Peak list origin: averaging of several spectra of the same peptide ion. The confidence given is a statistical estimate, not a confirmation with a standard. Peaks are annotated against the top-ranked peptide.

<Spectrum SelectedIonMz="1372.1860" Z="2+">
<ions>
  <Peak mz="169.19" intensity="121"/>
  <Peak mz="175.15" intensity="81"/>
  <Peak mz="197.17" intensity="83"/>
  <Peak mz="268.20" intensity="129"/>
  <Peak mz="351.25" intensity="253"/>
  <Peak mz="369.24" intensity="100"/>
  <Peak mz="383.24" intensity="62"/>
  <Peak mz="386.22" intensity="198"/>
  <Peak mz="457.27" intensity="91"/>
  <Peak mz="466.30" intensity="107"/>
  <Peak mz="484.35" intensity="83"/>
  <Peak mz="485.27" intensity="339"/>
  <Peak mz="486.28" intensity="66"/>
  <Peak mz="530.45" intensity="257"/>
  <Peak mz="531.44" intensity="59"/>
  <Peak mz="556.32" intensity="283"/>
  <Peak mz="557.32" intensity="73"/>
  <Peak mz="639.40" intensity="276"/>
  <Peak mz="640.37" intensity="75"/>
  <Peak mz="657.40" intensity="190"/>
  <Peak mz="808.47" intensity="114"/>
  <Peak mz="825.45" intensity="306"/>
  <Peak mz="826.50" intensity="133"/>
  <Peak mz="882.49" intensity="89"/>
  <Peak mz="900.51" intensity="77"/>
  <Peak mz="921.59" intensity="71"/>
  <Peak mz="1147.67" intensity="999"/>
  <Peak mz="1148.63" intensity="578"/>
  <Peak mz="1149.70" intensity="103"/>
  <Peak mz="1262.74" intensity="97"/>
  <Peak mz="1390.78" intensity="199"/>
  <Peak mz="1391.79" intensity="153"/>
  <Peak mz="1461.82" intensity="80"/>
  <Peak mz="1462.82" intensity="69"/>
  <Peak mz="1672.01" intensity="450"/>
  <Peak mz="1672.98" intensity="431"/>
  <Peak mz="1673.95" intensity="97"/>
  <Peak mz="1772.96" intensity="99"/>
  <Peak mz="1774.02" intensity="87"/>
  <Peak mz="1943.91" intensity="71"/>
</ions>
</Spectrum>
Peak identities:
ion	m/z
y1	175.15
y4	530.45
y6	808.47
y7	921.59
y9	1147.67
y10	1262.74
y12	1390.78
y13	1461.82
y15	1672.01
y16	1772.96
y4 isotope	531.44
y9 isotope	1148.63
y12 isotope	1391.79
y13 isotope	1462.82
y15 isotope	1672.98
y16 isotope	1774.02
Hits:
1. MDPVATWGLTPLAGADPEIYDLLER	90%
Modifications: none
Molecular formula: C124H191N29O39S
Intensity explained: 53%
Bond coverage: 10 of 24

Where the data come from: This one is from Zea mays. Dissociation method: HCD. Low-resolution MS/MS; allow 0.5 m/z on fragment masses.